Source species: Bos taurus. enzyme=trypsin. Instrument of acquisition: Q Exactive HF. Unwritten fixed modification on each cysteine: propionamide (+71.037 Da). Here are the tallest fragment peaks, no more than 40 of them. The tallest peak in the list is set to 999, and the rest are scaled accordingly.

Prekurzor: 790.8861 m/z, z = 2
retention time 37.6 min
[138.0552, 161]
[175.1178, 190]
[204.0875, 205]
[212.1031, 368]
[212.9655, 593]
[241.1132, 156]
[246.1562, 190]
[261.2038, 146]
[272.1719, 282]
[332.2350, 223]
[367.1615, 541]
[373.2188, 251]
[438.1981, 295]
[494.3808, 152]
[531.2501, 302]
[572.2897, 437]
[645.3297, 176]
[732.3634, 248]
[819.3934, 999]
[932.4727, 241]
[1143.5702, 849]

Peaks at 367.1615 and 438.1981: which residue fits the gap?
The interval measures 71.0366 and matches alanine (A), residue mass 71.0371.

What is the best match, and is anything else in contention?
(pyro)-QASPAPNISSGSQTPR (almost certain, 99%)

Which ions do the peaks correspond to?
819.3934: y8, 1143.5702: y11, 367.1615: b4, 572.2897: y11^2, 212.1031: internal PN, 438.1981: b5, 272.1719: y2, 373.2188: y3, 732.3634: y7, 932.4727: y9, 175.1178: y1, 645.3297: y6

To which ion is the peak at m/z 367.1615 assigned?
m/z 367.1615 is b4: the first 4 residues (QASP), charge 1+.

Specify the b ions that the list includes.
b4 and b5.

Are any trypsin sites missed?
The peptide contains none.

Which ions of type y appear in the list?
y1, y2, y3, y6, y7, y8, y9 and y11.